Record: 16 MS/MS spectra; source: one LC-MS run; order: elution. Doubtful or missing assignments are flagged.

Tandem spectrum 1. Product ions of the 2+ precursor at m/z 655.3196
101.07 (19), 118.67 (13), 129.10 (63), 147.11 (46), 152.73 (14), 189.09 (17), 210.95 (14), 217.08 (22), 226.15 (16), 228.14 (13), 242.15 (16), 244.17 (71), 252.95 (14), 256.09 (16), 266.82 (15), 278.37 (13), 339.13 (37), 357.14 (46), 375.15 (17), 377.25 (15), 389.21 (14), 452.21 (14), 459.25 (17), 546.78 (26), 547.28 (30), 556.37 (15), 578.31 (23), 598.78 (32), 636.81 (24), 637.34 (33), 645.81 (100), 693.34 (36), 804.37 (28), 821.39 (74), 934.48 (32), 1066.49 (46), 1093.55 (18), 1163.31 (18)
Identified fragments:
101.07,Q immonium
129.10,y_1-H2O
147.11,y_1
189.09,a_2
217.08,b_2
242.15,internal LQ
256.09,b_3-H2O
357.14,b_4-H2O
375.15,b_4
546.78,y_10^2+
547.28,y_10^2+ isotope
578.31,y_5
645.81,p-H2O^2+
693.34,y_6
804.37,y_7-NH3
821.39,y_7
934.48,y_8
Interpretation: ESGTLQDESSKK isolated at M+1 (confident, 99%)
Taxon: Marchantia polymorpha

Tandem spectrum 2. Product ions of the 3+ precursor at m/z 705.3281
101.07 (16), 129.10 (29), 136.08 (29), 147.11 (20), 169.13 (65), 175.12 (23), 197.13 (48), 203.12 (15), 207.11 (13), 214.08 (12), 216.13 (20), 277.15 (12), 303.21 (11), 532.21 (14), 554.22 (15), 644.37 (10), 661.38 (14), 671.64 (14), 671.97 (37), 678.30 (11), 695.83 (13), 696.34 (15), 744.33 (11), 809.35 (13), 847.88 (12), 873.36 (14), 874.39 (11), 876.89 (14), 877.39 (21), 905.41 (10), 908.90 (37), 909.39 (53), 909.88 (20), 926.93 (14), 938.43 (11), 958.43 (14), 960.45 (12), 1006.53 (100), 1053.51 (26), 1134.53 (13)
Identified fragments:
101.07,Q immonium
129.10,y_1-H2O
136.08,Y immonium
147.11,y_1
169.13,a_2
197.13,b_2
303.21,y_2
671.64,y_18^3+
744.33,y_13^2+
908.90,y_16^2+
909.39,y_16^2+ isotope
938.43,y_8
958.43,y_17^2+
Interpretation: VPVAEESYNNASM(+15.99)SQADRK isolated at M+2 (probable, 90%)
Taxon: Marchantia polymorpha

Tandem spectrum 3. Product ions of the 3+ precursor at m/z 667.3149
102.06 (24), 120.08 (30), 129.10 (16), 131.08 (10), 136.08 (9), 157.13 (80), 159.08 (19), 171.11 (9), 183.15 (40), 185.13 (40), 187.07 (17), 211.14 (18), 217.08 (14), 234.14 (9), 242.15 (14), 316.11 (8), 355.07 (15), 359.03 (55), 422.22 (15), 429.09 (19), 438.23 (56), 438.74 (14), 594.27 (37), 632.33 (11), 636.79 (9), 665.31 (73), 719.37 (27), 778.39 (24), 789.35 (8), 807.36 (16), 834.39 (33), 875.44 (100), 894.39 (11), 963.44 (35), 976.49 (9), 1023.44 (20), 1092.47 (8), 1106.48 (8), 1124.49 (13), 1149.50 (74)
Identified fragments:
102.06,E immonium
120.08,F immonium
129.10,y_1-H2O
131.08,a_2
157.13,internal IA-CO
159.08,b_2
183.15,internal PI-CO
185.13,internal IA
211.14,internal PI
217.08,internal SE
234.14,y_2
242.15,internal IAG
422.22,y_4
438.23,y_9^2+
594.27,y_6
665.31,y_7
778.39,y_8
789.35,b_17^2+
807.36,b_9
875.44,y_9
894.39,b_10
976.49,y_10
1023.44,b_11
1106.48,b_12-H2O
1124.49,b_12
Interpretation: ASGGKGDSFSETPIAGDSTSK isolated at M+1 (confident, 99%)
Taxon: Marchantia polymorpha

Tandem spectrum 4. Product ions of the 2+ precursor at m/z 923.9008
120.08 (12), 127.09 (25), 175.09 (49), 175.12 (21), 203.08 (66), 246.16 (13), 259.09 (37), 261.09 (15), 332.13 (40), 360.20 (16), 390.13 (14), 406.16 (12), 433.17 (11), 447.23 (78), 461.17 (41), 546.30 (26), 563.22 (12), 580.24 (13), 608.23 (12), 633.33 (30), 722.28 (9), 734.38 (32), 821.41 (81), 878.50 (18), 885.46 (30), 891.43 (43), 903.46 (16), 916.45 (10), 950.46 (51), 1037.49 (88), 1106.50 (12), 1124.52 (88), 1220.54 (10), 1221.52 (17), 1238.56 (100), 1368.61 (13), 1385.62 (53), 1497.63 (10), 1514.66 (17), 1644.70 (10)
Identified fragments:
120.08,F immonium
175.09,a_2
175.12,y_1
203.08,b_2
246.16,y_2
259.09,internal EE
261.09,internal ME
332.13,b_3
360.20,y_3
390.13,internal MEE
406.16,internal EEF
433.17,a_4
447.23,y_4
461.17,b_4
546.30,y_5
580.24,a_5
608.23,b_5
633.33,y_6
722.28,b_6
734.38,y_7
821.41,y_8
950.46,y_9
1037.49,y_10
1106.50,y_11-H2O
1124.52,y_11
1220.54,y_12-H2O
1221.52,y_12-NH3
1238.56,y_12
1368.61,y_13-NH3
1385.62,y_13
1514.66,y_14
Interpretation: AMEEFNSSESTSVSNAR isolated at M+1 (confident, 99%)

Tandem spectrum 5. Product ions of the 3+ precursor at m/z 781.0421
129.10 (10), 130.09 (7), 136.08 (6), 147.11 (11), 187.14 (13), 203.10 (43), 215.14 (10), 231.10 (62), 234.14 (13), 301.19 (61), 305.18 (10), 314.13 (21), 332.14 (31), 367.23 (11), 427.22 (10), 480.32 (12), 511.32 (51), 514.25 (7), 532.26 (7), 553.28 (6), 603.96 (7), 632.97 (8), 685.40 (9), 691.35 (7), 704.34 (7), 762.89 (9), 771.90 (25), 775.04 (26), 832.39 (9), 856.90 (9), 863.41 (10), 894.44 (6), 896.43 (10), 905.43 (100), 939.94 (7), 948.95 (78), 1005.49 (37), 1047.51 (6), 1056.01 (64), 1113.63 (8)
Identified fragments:
129.10,y_1-H2O
130.09,y_1-NH3
147.11,y_1
187.14,internal TL-CO
203.10,a_2
215.14,internal TL
231.10,b_2
234.14,y_2
305.18,y_3
314.13,b_3-H2O
332.14,b_3
427.22,b_4-H2O
514.25,b_5-H2O
532.26,b_5
553.28,y_12^2+
704.34,y_22^3+
775.04,p-H2O^3+
856.90,y_18^2+
863.41,y_9
896.43,y_19-H2O^2+
905.43,y_19^2+
939.94,y_20-H2O^2+
948.95,y_20^2+
1005.49,y_21^2+
1047.51,y_22-NH3^2+
1056.01,y_22^2+
Interpretation: TETLSPSALQGEGGKGDGESLASK with a sodium ion in place of a proton (+21.982 Da); the site is not settled (possible, 40%)

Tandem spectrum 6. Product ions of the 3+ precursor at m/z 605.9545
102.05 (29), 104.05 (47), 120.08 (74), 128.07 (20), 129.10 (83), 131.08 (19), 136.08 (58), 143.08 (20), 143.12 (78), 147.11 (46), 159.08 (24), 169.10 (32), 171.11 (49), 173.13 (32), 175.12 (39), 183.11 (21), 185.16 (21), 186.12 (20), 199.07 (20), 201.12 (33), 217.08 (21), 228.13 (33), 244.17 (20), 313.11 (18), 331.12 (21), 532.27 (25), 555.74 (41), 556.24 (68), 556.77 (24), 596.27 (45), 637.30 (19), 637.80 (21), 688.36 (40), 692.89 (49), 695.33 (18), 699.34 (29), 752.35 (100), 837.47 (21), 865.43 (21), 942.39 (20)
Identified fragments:
104.05,M immonium
129.10,y_1-H2O
143.12,a_2
147.11,y_1
171.11,b_2
186.12,y_2-H2O
532.27,y_6-CH4SO
596.27,y_6
688.36,y_8-CH4SO
695.33,y_7
752.35,y_8
865.43,y_9
Interpretation: AVMSNSGTAMLGVGM(+15.99)STGK isolated at M+1 (probable, 90%)

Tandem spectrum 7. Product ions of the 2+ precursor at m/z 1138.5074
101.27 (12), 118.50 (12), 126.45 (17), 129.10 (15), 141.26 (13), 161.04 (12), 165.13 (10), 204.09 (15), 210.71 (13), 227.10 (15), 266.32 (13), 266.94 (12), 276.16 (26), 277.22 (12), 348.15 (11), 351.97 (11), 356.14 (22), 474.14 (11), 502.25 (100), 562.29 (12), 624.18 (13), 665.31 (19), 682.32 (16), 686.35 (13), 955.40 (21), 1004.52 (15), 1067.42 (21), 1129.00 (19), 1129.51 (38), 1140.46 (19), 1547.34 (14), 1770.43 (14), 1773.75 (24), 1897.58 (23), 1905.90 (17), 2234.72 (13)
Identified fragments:
129.10,y_1-H2O
276.16,y_2
356.14,internal PEE
502.25,y_4
665.31,y_5
686.35,b_7
1129.00,p-NH3^2+
1129.51,p-NH3^2+ isotope
1140.46,y_10
Interpretation: KTGGLNDSVFDADDSSYPEEK isolated at M+2 (probable, 90%)

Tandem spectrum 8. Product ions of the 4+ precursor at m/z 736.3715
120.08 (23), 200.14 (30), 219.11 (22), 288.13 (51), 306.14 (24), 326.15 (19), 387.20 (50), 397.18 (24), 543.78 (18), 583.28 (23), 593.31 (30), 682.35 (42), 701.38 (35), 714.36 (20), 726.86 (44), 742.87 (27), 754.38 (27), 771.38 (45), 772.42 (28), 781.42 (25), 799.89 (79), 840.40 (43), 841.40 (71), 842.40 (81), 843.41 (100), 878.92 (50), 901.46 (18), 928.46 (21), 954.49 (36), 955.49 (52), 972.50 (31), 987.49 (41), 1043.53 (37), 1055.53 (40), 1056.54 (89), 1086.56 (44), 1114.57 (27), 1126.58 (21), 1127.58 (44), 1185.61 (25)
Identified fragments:
120.08,F immonium
200.14,internal KA
219.11,b_2
288.13,b_3-H2O
306.14,b_3
387.20,b_4-H2O
593.31,y_12^2+
701.38,y_6
714.36,y_16^2+
742.87,y_17^2+
771.38,y_18^2+
772.42,y_7
799.89,y_19^2+
843.41,y_20^2+
878.92,y_21^2+
901.46,y_8
928.46,y_22^2+
954.49,y_9-H2O
955.49,y_9-H2O isotope
972.50,y_9
987.49,b_12
1043.53,y_10
1086.56,b_13
1114.57,y_11
Interpretation: FASVPSGGGGGIVVASGGGGGGAAAAAEAPKAEEK isolated at M+1 (confident, 99%)
Taxon: Marchantia polymorpha

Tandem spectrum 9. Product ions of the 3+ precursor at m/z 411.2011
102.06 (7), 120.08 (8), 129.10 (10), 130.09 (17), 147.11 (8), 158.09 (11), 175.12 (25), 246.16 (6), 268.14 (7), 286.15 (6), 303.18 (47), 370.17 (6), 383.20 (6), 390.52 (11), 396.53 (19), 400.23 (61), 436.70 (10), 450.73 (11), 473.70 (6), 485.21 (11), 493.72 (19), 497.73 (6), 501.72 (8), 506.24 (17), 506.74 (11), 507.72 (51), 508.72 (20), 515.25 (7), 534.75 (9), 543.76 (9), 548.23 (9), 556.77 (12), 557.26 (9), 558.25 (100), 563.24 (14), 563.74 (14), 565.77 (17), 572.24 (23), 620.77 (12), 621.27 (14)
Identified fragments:
102.06,E immonium
120.08,F immonium
129.10,y_1-H2O
130.09,y_1-NH3
147.11,y_1
450.73,y_7^2+
506.24,y_8-H2O^2+
506.74,y_8-NH3^2+
515.25,y_8^2+
556.77,y_9-H2O^2+
557.26,y_9-NH3^2+
565.77,y_9^2+
Interpretation: TTEVVFEQLK plus a calcium ion in place of two protons (+37.947 Da), site not determined (possible, 40%)

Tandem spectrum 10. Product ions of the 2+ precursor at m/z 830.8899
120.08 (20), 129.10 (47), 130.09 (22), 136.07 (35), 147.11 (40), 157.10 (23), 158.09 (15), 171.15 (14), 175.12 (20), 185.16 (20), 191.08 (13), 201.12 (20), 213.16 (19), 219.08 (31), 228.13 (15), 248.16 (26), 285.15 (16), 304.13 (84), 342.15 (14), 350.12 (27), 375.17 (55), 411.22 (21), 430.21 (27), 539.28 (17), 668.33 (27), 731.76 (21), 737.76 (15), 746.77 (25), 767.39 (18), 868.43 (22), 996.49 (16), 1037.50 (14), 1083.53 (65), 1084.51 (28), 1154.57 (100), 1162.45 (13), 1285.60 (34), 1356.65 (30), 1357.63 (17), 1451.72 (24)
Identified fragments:
129.10,a_2
130.09,y_1-NH3
136.07,Y immonium
147.11,y_1
157.10,b_2
191.08,internal M(+15.99)A-CO
201.12,internal TV
219.08,internal M(+15.99)A
248.16,y_2
304.13,b_3
350.12,internal M(+15.99)AM
375.17,b_4
411.22,y_3
539.28,y_4
668.33,y_5
767.39,y_6
868.43,y_7
996.49,y_8
1083.53,y_9
1154.57,y_10
1285.60,y_11
1356.65,y_12
Interpretation: GVM(+15.99)AMASQTVEQYTK isolated at M+1 (confident, 99%)
Taxon: Marchantia polymorpha

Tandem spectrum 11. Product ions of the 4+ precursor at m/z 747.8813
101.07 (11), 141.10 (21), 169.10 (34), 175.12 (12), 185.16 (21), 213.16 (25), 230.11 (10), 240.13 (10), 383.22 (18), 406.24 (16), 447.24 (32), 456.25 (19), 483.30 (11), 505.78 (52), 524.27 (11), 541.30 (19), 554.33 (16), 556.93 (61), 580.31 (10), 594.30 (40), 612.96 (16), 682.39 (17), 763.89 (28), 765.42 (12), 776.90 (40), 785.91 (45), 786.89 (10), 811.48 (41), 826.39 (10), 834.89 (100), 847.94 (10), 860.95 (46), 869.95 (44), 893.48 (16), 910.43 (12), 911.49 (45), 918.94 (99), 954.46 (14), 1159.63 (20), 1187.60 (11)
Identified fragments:
101.07,Q immonium
141.10,internal AP-CO
169.10,internal AP
175.12,y_1
185.16,a_2
213.16,b_2
230.11,internal TQ
240.13,internal AAP
406.24,y_9^2+
554.33,b_6
556.93,y_17^3+
580.31,y_12^2+
612.96,y_19^3+
682.39,b_8
765.42,b_9-H2O
785.91,y_17-H3PO4^2+
811.48,y_9
826.39,y_17-NH3^2+
834.89,y_17^2+
869.95,y_19-H3PO4^2+
893.48,b_10-H2O
910.43,y_19-NH3^2+
911.49,b_10
918.94,y_19^2+
954.46,y_20^2+
1159.63,y_12
Interpretation: VLAQAAGATQVAAPAPGSTS(+79.97)PNHPGAAAGLVR (possible, 55%) / VLAQAAGATQVAAPAPGS(+79.97)TSPNHPGAAAGLVR (unlikely, 20%) / VLAQAAGATQVAAPAPGST(+79.97)SPNHPGAAAGLVR (unlikely, 10%)
Taxon: Marchantia polymorpha

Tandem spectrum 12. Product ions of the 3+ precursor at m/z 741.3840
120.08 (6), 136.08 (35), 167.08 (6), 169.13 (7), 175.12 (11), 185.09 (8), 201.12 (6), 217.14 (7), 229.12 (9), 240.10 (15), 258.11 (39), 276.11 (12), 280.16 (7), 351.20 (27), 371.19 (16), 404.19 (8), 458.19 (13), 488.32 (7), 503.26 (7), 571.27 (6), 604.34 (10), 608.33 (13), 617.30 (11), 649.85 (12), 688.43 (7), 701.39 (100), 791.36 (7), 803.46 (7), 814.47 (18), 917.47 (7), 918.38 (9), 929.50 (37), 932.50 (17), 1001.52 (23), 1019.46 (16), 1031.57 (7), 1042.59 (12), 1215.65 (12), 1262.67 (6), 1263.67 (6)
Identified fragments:
136.08,Y immonium
175.12,y_1
201.12,internal DL-CO
229.12,internal DL
258.11,b_3-H2O
351.20,y_6^2+
371.19,b_4-H2O
458.19,internal PASSD
571.27,internal PASSDL
604.34,y_5
701.39,y_6
814.47,y_7
929.50,y_8
1042.59,y_9
1262.67,y_11
1263.67,y_11 isotope
Interpretation: SSTLPASSDLGYIDLPTSQIR isolated at M+1 (probable, 90%)

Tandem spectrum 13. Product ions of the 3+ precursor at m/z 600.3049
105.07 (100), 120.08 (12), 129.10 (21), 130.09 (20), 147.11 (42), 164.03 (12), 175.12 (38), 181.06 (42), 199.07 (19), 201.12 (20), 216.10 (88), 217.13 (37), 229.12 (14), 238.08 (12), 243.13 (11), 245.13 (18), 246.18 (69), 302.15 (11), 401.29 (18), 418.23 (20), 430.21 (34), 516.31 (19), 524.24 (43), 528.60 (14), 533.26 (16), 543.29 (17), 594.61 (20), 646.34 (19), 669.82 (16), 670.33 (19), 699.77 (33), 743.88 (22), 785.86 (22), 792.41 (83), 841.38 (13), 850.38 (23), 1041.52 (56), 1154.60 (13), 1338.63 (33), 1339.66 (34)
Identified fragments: none
Interpretation: unidentified

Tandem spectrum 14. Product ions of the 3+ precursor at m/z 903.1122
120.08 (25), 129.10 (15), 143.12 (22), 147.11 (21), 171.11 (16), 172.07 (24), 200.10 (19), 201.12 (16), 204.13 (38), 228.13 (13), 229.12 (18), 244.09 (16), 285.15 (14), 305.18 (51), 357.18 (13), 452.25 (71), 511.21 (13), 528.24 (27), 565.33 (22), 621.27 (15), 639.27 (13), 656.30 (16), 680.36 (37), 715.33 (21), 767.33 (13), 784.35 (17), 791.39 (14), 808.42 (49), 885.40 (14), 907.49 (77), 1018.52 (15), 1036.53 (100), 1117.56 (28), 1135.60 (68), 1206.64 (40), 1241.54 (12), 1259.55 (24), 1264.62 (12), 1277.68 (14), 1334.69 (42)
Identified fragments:
120.08,F immonium
129.10,y_1-H2O
143.12,internal GI-CO
147.11,y_1
171.11,internal GI
172.07,b_2
200.10,internal GAA
201.12,internal VE-CO
204.13,y_2
228.13,internal NL
229.12,internal VE
244.09,internal NE
285.15,b_3
305.18,y_3
357.18,internal LNE
452.25,y_4
511.21,b_5-NH3
528.24,b_5
565.33,y_5
639.27,b_6-NH3
656.30,b_6
680.36,y_6
767.33,b_7-NH3
784.35,b_7
791.39,y_7-NH3
808.42,y_7
885.40,b_8
907.49,y_8
1018.52,y_9-H2O
1036.53,y_9
1135.60,y_10
1206.64,y_11
1241.54,b_12-H2O
1259.55,b_12
1277.68,y_12
1334.69,y_13
Interpretation: GNLNEQQTTESGIGAAVEVQDIFTGK isolated at M+1 (confident, 99%)
Taxon: Marchantia polymorpha

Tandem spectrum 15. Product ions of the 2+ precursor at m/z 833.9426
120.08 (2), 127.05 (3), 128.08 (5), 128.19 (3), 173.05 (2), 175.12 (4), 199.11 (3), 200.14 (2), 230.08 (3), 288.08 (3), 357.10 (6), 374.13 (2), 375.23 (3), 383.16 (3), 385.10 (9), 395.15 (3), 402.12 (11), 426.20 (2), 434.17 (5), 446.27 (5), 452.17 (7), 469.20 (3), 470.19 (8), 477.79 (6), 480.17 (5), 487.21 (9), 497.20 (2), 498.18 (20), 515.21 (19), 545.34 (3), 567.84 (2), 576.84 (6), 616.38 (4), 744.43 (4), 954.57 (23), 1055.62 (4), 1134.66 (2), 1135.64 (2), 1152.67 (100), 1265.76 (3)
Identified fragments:
173.05,b_2
175.12,y_1
199.11,internal PT
230.08,internal DN
288.08,b_3
374.13,a_4
375.23,y_3
385.10,b_4-NH3
402.12,b_4
446.27,y_4
477.79,y_9^2+
487.21,a_5
497.20,b_5-H2O
498.18,b_5-NH3
515.21,b_5
545.34,y_5
567.84,y_11-H2O^2+
576.84,y_11^2+
616.38,y_6
744.43,y_7
954.57,y_9
1055.62,y_10
1134.66,y_11-H2O
1135.64,y_11-NH3
1152.67,y_11
1265.76,y_12
Interpretation: N(+0.98)GDNLPTPLQAVASLR (probable, 95%)

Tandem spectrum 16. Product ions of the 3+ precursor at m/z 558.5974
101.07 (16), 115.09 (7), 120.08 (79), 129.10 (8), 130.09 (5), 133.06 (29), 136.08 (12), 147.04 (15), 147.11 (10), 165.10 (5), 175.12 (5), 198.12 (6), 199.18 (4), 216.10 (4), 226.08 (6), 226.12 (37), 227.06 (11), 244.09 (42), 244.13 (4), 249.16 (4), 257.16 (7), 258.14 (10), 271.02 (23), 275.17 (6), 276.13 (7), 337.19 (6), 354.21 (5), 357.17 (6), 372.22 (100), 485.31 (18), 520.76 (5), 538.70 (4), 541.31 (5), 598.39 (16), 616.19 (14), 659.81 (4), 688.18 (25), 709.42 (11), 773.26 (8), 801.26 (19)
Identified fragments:
101.07,Q immonium
120.08,F immonium
129.10,y_1-H2O
130.09,y_1-NH3
136.08,Y immonium
147.11,y_1
198.12,internal PQ-CO
216.10,a_2
226.08,b_2-H2O
226.12,internal PQ
227.06,b_2-NH3
244.09,b_2
257.16,y_2-H2O
258.14,y_2-NH3
275.17,y_2
276.13,internal FQ
354.21,y_3-H2O
357.17,b_3
372.22,y_3
485.31,y_4
598.39,y_5
688.18,b_5
709.42,y_6-NH3
773.26,a_6
801.26,b_6
Interpretation: DQIYDIFQLLPQK with an iron(III) ion in place of three protons (+52.911 Da) (unlocalised) (probable, 90%)
Taxon: Marchantia polymorpha

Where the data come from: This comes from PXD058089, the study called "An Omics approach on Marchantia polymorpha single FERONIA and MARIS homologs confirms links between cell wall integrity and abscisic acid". Source species: Marchantia polymorpha. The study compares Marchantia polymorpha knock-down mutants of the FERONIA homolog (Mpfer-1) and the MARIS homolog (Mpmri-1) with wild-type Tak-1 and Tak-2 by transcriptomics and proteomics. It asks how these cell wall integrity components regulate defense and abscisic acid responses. Digestion was done with trypsin. Recorded with HCD fragmentation (instrument: Q Exactive Plus).